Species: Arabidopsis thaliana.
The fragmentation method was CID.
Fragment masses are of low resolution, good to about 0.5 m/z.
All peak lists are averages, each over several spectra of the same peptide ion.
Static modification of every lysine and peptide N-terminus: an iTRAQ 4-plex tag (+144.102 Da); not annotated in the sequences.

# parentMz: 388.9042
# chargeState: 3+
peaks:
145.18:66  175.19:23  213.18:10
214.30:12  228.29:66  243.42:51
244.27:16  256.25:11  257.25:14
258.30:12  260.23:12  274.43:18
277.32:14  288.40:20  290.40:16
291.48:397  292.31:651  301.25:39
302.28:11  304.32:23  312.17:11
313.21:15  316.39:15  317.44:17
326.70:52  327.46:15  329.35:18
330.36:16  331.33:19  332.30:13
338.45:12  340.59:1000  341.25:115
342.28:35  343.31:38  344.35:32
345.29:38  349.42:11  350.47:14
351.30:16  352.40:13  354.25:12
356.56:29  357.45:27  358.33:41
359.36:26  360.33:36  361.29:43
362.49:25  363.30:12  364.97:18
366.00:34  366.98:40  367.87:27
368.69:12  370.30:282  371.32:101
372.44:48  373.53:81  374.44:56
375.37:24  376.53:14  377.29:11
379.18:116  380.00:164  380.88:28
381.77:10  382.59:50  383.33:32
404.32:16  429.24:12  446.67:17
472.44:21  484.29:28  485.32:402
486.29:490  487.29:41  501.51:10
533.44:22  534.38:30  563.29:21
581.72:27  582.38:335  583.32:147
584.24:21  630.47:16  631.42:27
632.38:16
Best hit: VNAGPPPPK
Reliability: firm
Modified residues: only the fixed ones
Formula: C48[13C]6H89N13[15N]2O13
Calculated monoisotopic mass: 1163.6906 Da
Fragment assignments: 292.31 = b_5^2+; 340.59 = b_6^2+ or y_5^2+; 358.33 = b_2; 370.30 = y_2-H2O; 371.32 = y_2-H2O iso1; 485.32 = y_3; 486.29 = b_4; 487.29 = b_4 iso1; 582.38 = y_4